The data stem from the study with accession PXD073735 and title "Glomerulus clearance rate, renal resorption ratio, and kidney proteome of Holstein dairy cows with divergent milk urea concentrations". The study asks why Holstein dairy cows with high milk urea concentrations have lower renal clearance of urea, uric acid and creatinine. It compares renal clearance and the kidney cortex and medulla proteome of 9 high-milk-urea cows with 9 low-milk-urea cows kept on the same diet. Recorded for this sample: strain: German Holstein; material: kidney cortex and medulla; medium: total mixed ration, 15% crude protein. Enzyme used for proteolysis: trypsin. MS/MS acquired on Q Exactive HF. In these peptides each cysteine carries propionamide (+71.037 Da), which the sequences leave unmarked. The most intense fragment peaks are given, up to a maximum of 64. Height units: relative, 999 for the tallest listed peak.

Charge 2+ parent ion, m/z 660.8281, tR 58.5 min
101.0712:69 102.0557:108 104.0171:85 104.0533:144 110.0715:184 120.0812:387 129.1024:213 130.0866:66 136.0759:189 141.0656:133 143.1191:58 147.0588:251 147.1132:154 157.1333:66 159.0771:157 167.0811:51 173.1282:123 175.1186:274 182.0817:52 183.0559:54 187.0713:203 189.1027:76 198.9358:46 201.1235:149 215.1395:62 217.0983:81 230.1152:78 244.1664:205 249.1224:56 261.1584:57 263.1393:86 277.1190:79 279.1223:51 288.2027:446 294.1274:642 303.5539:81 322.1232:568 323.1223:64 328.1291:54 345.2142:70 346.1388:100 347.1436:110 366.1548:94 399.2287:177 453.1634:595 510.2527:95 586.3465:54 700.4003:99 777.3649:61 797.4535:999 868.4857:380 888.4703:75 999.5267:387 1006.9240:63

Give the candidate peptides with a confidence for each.
CFMAPPVTDLR
Estimated confidence: 99%

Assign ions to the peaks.
797.4535: y(7)
294.1274: a(2)
453.1634: b(3)
322.1232: b(2)
288.2027: y(2)
999.5267: y(9)
120.0812: imm. F
868.4857: y(8)
175.1186: y(1)
147.0588: a(1)
399.2287: y(7) 2+
201.1235: internal VT
104.0533: imm. M
173.1282: internal VT-CO
700.4003: y(6)
510.2527: internal PPVTD

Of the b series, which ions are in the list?
b2 and b3.

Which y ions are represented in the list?
y1, y2, y6, y7, y8 and y9.

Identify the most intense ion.
m/z 797.4535 = y(7); the last 7 residues (PPVTDLR), charge 1+.